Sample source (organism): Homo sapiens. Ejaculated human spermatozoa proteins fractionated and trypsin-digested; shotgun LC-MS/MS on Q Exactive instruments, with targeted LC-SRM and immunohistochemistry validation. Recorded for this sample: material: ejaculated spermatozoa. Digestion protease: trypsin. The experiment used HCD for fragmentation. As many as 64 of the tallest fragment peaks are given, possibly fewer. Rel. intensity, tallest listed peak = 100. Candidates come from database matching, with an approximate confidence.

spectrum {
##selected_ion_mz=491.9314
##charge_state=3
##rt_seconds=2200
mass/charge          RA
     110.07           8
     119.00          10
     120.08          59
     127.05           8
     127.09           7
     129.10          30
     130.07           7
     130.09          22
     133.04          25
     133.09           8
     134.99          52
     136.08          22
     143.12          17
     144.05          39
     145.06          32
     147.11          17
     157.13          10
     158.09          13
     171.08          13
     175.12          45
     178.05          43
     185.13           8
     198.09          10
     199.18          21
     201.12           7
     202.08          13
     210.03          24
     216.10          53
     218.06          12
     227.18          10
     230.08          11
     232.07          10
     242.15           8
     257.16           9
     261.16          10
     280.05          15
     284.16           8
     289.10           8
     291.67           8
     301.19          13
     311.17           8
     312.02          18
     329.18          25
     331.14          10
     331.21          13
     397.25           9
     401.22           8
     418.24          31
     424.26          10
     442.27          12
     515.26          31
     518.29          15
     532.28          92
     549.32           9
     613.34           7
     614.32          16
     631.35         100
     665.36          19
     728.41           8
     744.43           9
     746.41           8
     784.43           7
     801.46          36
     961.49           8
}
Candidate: SGALLAC(cam)GIVNSGVR (prob. 0.99)
Modifications: carbamidomethylation on C7
Chemical formula: C61H108N20O20S
Calculated monoisotopic mass: 1472.7769 Da
Precursor error: -3.1 ppm
Matched intensity: 60%
Cleavages seen: 12 of 14
Protein match: 26S proteasome non-ATPase regulatory subunit 2 (PSMD2, Q13200)
Residues: 442-456
Species: Homo sapiens
Order not fixed by the main ion series: S1-G2, G13-V14
Ions assigned:
b2-H2O: 127.05
Imm-C(cam): 133.04
b2: 145.06
internal-AL-CO: 157.13
y1-NH3: 158.09
y1: 175.12
internal-AL: 185.13
b3-H2O: 198.09
internal-LL-CO: 199.18
internal-NS: 202.08
b3: 216.10
internal-C(cam)G: 218.06
internal-LL: 227.18
internal-AC(cam): 232.07
internal-GAL: 242.15
y2-NH3: 257.16
internal-AC(cam)G: 289.10
a4: 301.19
b4-H2O: 311.17
b4: 329.18
internal-C(cam)GI: 331.14
y3: 331.21
y4-NH3: 401.22
y4: 418.24
b5-H2O: 424.26
b5: 442.27
y5-NH3: 515.26
y5: 532.28
y6-H2O: 613.34
y6-NH3: 614.32
y6: 631.35
y13²⁺: 665.36
y7: 744.43
y8-NH3: 784.43
y8: 801.46
y9: 961.49